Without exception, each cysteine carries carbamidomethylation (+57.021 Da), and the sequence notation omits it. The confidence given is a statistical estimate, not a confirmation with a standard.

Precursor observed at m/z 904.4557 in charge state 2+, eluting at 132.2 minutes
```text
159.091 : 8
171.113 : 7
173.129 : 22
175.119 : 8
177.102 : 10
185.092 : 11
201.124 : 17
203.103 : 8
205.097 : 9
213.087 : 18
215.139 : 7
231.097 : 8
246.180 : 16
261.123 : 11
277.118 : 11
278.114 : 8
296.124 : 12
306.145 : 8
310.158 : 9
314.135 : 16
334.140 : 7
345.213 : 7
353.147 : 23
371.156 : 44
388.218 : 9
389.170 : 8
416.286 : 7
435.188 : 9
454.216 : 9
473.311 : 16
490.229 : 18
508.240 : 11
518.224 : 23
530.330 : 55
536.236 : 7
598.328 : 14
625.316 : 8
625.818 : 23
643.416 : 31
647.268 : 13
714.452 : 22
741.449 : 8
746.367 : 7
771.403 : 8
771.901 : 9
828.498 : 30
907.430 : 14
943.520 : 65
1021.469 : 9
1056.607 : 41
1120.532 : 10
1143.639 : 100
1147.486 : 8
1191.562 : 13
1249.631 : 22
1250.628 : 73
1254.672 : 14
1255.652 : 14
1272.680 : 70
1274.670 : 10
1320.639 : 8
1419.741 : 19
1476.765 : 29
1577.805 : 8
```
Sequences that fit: {"ETTGFESLDNALGGGLVK": 0.99}
Elemental formula: C78H126N20O29
Calculated mass: 1806.9000 Da
Precursor mass error: -1.7 ppm
Protein match: DNA repair protein RadA (radA, O66827)
Residues: 66-83
Precursor neutral mass: 1806.897 Da
Residues whose order the peaks leave open: E1-T2, G15-L16, V17-K18
Assigned peaks:
171.113 → int LG
173.129 → int SL-CO
177.102 → int GF-CO
201.124 → int SL
203.103 → a2
205.097 → int GF
213.087 → b2-H2O
231.097 → b2
246.180 → y2
277.118 → int FE
306.145 → int TGF
314.135 → b3-H2O
334.140 → int GFE
371.156 → b4-H2O
389.170 → b4
416.286 → y4
435.188 → int TGFE
473.311 → y5
508.240 → a5
518.224 → b5-H2O
530.330 → y6
536.236 → b5
643.416 → y7
647.268 → b6-H2O
714.452 → y8
828.498 → y9
943.520 → y10
1056.607 → y11
1143.639 → y12
1147.486 → b11-H2O
1254.672 → y13-H2O
1255.652 → y13-NH3
1272.680 → y13
1419.741 → y14
1476.765 → y15
1577.805 → y16

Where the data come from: Organism: Aquifex aeolicus. Conditions of this sample: strain: VF5; material: cells; medium: SME mineral medium with thiosulfate under H2/CO2; time: late exponential phase; extract: total protein extract (5% SDS), S-Trap digestion. The protease used was trypsin. Fragmentation: HCD; instrument: Q Exactive.